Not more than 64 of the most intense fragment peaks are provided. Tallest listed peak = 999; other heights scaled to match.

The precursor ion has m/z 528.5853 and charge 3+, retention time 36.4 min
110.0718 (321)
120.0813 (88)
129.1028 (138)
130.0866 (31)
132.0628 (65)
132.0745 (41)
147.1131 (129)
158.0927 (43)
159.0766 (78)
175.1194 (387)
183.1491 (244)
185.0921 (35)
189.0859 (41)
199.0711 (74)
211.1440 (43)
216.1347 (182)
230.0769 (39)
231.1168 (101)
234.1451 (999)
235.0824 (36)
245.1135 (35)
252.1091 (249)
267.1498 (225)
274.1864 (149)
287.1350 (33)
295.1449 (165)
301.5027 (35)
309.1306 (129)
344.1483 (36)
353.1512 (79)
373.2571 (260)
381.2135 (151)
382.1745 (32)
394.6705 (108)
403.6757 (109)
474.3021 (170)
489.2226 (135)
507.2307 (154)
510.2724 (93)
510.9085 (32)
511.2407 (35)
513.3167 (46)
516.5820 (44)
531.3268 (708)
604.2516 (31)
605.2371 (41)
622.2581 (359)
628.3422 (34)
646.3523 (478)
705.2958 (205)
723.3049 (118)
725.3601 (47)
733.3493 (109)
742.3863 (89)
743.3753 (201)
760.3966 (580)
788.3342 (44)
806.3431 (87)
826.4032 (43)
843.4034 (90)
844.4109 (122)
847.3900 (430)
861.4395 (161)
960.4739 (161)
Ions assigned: 110.0718 -> imm H | 158.0927 -> y1-NH3 | 159.0766 -> internal GT | 175.1194 -> y1 | 230.0769 -> internal ND | 235.0824 -> b2-NH3 | 245.1135 -> b5-H2O^2+ | 252.1091 -> b2 | 274.1864 -> y2 | 309.1306 -> b3 | 353.1512 -> b7-H2O^2+ | 373.2571 -> y3 | 403.6757 -> b8-H2O^2+ | 474.3021 -> y4 | 489.2226 -> b5-H2O | 507.2307 -> b5 | 513.3167 -> y5-H2O | 531.3268 -> y5 | 604.2516 -> b6-H2O | 605.2371 -> b6-NH3 | 622.2581 -> b6 | 628.3422 -> y6-H2O | 646.3523 -> y6 | 705.2958 -> b7-H2O | 723.3049 -> b7 | 742.3863 -> y7-H2O | 743.3753 -> y7-NH3 | 760.3966 -> y7 | 806.3431 -> b8-H2O | 844.4109 -> y8-NH3 | 861.4395 -> y8
Suggested sequence: HNGPTDTTNDGTVVR
Probability correct: 99%
PTMs: none
Molecular formula: C63H102N22O26
Calculated mass: 1582.7336 Da
Mass error: +0.3 ppm
Share of listed intensity explained: 58%
Bond coverage: 12 of 14
Precursor neutral mass: 1582.734 Da

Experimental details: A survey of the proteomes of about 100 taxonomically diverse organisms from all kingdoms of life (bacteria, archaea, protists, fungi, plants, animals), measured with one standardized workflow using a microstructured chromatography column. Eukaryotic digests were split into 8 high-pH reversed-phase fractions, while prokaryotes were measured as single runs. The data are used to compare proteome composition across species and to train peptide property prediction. Recorded for this sample: organism: Gallus gallus; fraction: high-pH fraction 7. Proteins were proteolysed with trypsin. Fragmentation: HCD; instrument: Q Exactive.